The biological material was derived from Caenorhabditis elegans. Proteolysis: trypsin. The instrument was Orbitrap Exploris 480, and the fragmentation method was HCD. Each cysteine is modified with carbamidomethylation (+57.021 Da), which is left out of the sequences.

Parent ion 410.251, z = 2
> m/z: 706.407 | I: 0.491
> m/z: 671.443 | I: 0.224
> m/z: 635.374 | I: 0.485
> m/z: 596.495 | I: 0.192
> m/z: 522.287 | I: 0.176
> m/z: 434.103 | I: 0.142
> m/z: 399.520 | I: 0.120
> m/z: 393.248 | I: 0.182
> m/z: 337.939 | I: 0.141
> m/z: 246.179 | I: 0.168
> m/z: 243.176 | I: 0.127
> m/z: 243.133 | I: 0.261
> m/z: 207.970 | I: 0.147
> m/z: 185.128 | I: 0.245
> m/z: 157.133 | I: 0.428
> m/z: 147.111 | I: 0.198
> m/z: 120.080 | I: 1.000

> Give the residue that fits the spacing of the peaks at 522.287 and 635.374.
The gap equals 113.087 and corresponds to leucine or isoleucine (L/I), which has a residue mass of 113.084.

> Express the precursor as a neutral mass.
Result 818.487 Da; calc: (m/z − 1.00728) × 2.

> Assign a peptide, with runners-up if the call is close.
1) LALEFVK, probability 0.99

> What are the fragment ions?
imm F (120.080) | y6 (706.407) | y5 (635.374) | a2 (157.133) | internal LE (243.133) | b2 (185.128) | y1 (147.111) | y3 (393.248) | y4 (522.287) | y2 (246.179)

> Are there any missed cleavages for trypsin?
None.

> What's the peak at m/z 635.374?
You are looking at y5 at m/z 635.374, which corresponds to the last 5 residues (LEFVK), charge 1+.

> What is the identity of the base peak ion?
The signal at m/z 120.080 is annotated imm F: the immonium ion of phenylalanine.

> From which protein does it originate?
Neuroligin-like protein glit-1 (glit-1, Q20826), residues 251 to 257; number of other genes with the same peptide: 2.